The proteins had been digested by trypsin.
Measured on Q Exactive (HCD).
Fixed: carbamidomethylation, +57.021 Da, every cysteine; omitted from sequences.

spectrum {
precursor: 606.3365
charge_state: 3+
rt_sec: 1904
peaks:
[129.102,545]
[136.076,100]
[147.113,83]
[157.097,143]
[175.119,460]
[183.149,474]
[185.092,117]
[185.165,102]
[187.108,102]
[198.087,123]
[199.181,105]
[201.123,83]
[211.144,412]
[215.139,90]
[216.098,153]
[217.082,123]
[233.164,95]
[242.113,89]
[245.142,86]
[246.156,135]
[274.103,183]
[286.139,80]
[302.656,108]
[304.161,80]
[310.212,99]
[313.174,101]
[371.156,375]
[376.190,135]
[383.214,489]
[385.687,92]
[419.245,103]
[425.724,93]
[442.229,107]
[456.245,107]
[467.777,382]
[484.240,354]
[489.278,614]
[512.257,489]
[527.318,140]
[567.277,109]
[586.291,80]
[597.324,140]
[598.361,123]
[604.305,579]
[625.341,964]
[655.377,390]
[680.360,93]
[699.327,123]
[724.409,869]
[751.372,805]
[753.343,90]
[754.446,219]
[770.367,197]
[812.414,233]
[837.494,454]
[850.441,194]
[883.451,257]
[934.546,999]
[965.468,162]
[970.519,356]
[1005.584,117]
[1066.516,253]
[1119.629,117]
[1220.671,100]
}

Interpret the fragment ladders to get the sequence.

Precursor neutral mass is 1815.988 Da (m/z 606.3365, charge state 3+).

y ladder, read from the C-terminal end, beginning with water plus a proton (19.018):
y1 175.119: +156.101 = R
y2 246.156: +71.037 = A
y3 383.214: +137.058 = H
y4 512.257: +129.043 = E
y5 625.341: +113.084 = L/I
y6 724.409: +99.068 = V
y7 837.494: +113.085 = L/I
y8 934.546: +97.052 = P
y9 1005.584: +71.038 = A
y10 1119.629: +114.045 = N
y11 1220.671: +101.042 = T
Remainder from the last y ion to MH+: 596.32 = residues left unassigned

The b series goes from the N-terminus, and its starting value is a proton (1.007):
b2 211.144: +210.137 = a gap, perhaps L/I + P
b(n) 484.240: +273.096 = a gap, perhaps C(+57.02) + L/I, or S + W
b(n) 597.324: +113.084 = L/I
b(n) 812.414: +215.090 = a gap, perhaps N + T, or Q + S
b(n) 883.451: +71.037 = A

So far the sequence reads [gap 210.137][gap 273.096]LTNAPLVLEHAR, with masses in place of the unread parts. I and L are not distinguished.

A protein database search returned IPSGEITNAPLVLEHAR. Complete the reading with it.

210.137: IP, 210.137 by calculation
273.096: SGE, 273.096 by calculation
Total: 1815.984 Da calculated, 1815.988 Da from the precursor.

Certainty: 0.95
Peak identities: 157.097 is internal PS-CO | 175.119 is y1 | 183.149 is a2 | 185.092 is internal PS | 198.087 is internal TN-H2O | 211.144 is b2 | 215.139 is internal IT | 216.098 is internal TN | 242.113 is internal PSG | 246.156 is y2 | 274.103 is internal SGE | 310.212 is internal PLV | 313.174 is y5++ | 371.156 is internal PSGE | 383.214 is y3 | 456.245 is a5 | 467.777 is y8++ | 484.240 is b5 | 512.257 is y4 | 597.324 is b6 | 625.341 is y5 | 680.360 is b7-H2O | 724.409 is y6 | 812.414 is b8 | 837.494 is y7 | 883.451 is b9 | 934.546 is y8 | 1005.584 is y9 | 1119.629 is y10 | 1220.671 is y11